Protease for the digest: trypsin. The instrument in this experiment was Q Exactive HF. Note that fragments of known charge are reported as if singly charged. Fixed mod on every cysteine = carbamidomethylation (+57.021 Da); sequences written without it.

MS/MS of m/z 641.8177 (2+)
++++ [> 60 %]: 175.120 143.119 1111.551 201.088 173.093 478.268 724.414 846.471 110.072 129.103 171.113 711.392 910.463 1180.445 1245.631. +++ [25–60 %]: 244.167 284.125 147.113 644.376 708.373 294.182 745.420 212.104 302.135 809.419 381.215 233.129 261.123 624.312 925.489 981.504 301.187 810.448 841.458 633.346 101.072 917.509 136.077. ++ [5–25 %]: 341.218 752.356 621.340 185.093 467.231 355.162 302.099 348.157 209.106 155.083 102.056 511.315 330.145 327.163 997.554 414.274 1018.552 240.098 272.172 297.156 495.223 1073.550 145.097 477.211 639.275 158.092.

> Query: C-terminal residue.
The residue is arginine (R).

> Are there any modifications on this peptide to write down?
Yes, it bears oxidation on M11.

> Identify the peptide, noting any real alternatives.
AETATTSSLVM(+15.99)R - 99%

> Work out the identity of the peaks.
102.056 immonium E, 158.092 y1-NH3, 173.093 a2, 175.120 y1, 201.088 b2, 284.125 b3-H2O, 302.135 b3, 355.162 b4-H2O, 621.340 y5, 644.376 y6-CH4SO, 708.373 y6, 745.420 y7-CH4SO, 809.419 y7, 846.471 y8-CH4SO, 910.463 y8, 917.509 y9-CH4SO, 981.504 y9, 1018.552 y10-CH4SO